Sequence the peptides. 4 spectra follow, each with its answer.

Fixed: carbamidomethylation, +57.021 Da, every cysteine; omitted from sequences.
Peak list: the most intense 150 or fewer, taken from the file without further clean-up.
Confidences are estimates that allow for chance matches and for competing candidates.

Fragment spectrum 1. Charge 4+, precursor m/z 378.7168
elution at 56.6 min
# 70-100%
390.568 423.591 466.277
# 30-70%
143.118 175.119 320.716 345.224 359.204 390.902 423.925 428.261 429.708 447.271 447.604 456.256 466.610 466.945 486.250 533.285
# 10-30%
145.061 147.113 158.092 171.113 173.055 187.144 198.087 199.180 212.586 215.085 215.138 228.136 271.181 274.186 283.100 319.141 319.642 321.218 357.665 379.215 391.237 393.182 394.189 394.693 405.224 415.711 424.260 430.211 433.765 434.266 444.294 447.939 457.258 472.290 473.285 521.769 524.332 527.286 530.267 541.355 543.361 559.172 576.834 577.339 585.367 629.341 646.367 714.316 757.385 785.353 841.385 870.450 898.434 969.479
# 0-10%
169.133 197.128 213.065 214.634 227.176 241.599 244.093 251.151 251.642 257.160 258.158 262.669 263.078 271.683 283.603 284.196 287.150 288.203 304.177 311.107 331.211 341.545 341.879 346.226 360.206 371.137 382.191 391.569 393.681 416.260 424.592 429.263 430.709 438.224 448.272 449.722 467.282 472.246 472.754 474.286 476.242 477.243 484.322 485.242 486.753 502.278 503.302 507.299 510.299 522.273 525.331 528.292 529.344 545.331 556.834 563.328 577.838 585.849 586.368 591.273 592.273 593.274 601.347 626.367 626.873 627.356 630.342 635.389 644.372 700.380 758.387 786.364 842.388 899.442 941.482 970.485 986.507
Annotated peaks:
145.061 → a(2)
158.092 → y(1)-NH3
173.055 → b(2)
175.119 → y(1)
228.136 → internal GAV
244.093 → b(3)
257.160 → y(6)³⁺
262.669 → y(4)-NH3²⁺
271.181 → y(4)²⁺
271.683 → y(4)²⁺ iso1
320.716 → y(5)²⁺
321.218 → y(5)²⁺ iso1
341.545 → y(8)³⁺
341.879 → y(8)³⁺ iso1
390.568 → y(9)³⁺
390.902 → y(9)³⁺ iso1
391.237 → y(9)³⁺ iso2
391.569 → y(9)³⁺ iso3
423.591 → y(10)³⁺
423.925 → y(10)³⁺ iso1
424.260 → y(10)³⁺ iso2
424.592 → y(10)³⁺ iso3
433.765 → y(7)²⁺
434.266 → y(7)²⁺ iso1
447.271 → y(11)³⁺
447.604 → y(11)³⁺ iso1
447.939 → y(11)³⁺ iso2
448.272 → y(11)³⁺ iso3
466.277 → y(12)³⁺
466.610 → y(12)³⁺ iso1
466.945 → y(12)³⁺ iso2
467.282 → y(12)³⁺ iso3
486.250 → b(9)²⁺
486.753 → b(9)²⁺ iso1
503.302 → y(8)-NH3²⁺
524.332 → y(4)-NH3
541.355 → y(4)
576.834 → y(9)-NH3²⁺
577.339 → y(9)-NH3²⁺ iso1
577.838 → y(9)-NH3²⁺ iso2
626.367 → y(10)-NH3²⁺
626.873 → y(10)-NH3²⁺ iso1
Candidate peptides:
* N(+0.98)GAVFRPEVPLRR (near certain, 99%)
Elemental formula: C67H110N22O18
Monoisotopic mass: 1510.8368 Da
Error: +0.8 ppm
Bonds covered: 10 of 12
Protein match: D-3-phosphoglycerate dehydrogenase (PHGDH, O43175)
Position in protein: 449-461
Organism: Homo sapiens
Measured neutral mass: 1510.838 Da

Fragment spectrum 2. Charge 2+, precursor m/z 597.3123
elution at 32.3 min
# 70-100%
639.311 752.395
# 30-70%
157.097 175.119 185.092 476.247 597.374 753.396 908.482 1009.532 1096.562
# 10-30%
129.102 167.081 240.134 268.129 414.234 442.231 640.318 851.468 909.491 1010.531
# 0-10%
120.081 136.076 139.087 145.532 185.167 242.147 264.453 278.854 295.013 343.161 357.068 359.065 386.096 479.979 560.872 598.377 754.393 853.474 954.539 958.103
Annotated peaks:
136.076 → imm(Y)
157.097 → a(2)
167.081 → b(2)-H2O
175.119 → y(1)
185.092 → b(2)
268.129 → b(3)-H2O
343.161 → b(4)
414.234 → a(5)
442.231 → b(5)
476.247 → y(4)
639.311 → y(5)
640.318 → y(5) iso1
752.395 → y(6)
753.396 → y(6) iso1
754.393 → y(6) iso2
851.468 → y(7)
908.482 → y(8)
909.491 → y(8) iso1
1009.532 → y(9)
1010.531 → y(9) iso1
1096.562 → y(10)
Candidate peptides:
* PSTGVLYTAER (near certain, 99%)
Elemental formula: C52H84N14O18
Monoisotopic mass: 1192.6088 Da
Error: +1.0 ppm
Bonds covered: 8 of 10
Protein match: Protocadherin Fat 3 (FAT3, Q8TDW7)
Position in protein: 1513-1523
Organism: Homo sapiens
Measured neutral mass: 1192.610 Da

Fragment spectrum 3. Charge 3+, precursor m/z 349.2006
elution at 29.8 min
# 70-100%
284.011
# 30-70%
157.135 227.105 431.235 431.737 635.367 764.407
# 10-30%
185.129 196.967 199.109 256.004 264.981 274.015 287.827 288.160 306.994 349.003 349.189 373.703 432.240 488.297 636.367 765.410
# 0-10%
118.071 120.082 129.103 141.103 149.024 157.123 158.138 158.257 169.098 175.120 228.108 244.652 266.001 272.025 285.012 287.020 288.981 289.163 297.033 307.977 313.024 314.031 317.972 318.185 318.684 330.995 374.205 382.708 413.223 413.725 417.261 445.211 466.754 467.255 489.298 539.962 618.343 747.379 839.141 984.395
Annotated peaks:
120.082 → imm(F)
141.103 → internal AP-CO
157.135 → a(2)
158.138 → a(2) iso1
169.098 → internal AP
185.129 → b(2)
199.109 → internal PE-CO
227.105 → internal PE
228.108 → internal PE iso1
244.652 → y(4)²⁺
287.827 → y(7)³⁺
288.160 → y(7)³⁺ iso1
318.185 → y(5)²⁺
373.703 → y(6)-H2O²⁺
374.205 → y(6)-H2O²⁺ iso1
382.708 → y(6)²⁺
417.261 → y(3)
431.235 → y(7)²⁺
431.737 → y(7)²⁺ iso1
432.240 → y(7)²⁺ iso2
445.211 → internal APEF
466.754 → y(8)²⁺
467.255 → y(8)²⁺ iso1
488.297 → y(4)
489.298 → y(4) iso1
618.343 → y(5)-NH3
635.367 → y(5)
636.367 → y(5) iso1
747.379 → y(6)-NH3
764.407 → y(6)
765.410 → y(6) iso1
Candidate peptides:
* LAPEFAKRN (near certain, 99%)
Elemental formula: C47H76N14O13
Monoisotopic mass: 1044.5716 Da
Error: +8.0 ppm
Bonds covered: 6 of 8
Protein match: Peroxiredoxin-6 (PRDX6, P30041)
Position in protein: 57-65
Organism: Homo sapiens
Measured neutral mass: 1044.580 Da

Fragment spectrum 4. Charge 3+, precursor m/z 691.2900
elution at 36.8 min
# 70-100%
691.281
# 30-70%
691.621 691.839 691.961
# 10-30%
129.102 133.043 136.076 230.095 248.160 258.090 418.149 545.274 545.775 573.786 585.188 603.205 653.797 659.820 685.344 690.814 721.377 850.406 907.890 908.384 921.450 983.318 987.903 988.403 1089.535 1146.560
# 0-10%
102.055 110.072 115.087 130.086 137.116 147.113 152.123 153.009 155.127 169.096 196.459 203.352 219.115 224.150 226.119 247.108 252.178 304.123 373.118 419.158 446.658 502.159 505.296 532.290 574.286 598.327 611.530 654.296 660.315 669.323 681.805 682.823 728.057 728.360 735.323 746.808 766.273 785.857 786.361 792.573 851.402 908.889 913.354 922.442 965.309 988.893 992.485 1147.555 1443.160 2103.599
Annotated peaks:
102.055 → imm(E)
129.102 → y(1)-H2O
130.086 → y(1)-NH3
133.043 → imm(C(cam))
136.076 → imm(Y)
147.113 → y(1)
169.096 → internal PA
226.119 → internal GPA
230.095 → a(2)
248.160 → y(2)
258.090 → b(2)
373.118 → b(3)
502.159 → b(4)
505.296 → y(4)
545.274 → y(10)²⁺
545.775 → y(10)²⁺ iso1
573.786 → y(11)²⁺
574.286 → y(11)²⁺ iso1
603.205 → b(5)
653.797 → y(12)²⁺
654.296 → y(12)²⁺ iso1
721.377 → y(6)
735.323 → y(13)²⁺
766.273 → b(6)
785.857 → y(14)²⁺
786.361 → y(14)²⁺ iso1
850.406 → y(7)
851.402 → y(7) iso1
907.890 → y(16)²⁺
908.384 → y(16)²⁺ iso1
908.889 → y(16)²⁺ iso2
921.450 → y(8)
965.309 → b(8)-H2O
983.318 → b(8)
987.903 → y(17)²⁺
988.403 → y(17)²⁺ iso1
992.485 → y(9)
1089.535 → y(10)
1146.560 → y(11)
1147.555 → y(11) iso1
Candidate peptides:
* PCDETYCGPAAESEKETK (near certain, 99%)
Elemental formula: C84H130N22O35S2
Monoisotopic mass: 2070.8510 Da
Error: -1.4 ppm
Bonds covered: 15 of 17
Protein match: Carboxypeptidase B (CPB1, P15086)
Position in protein: 267-284
Organism: Homo sapiens
Measured neutral mass: 2070.848 Da

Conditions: Sample: Homo sapiens. The technique used to fragment the peptides was HCD.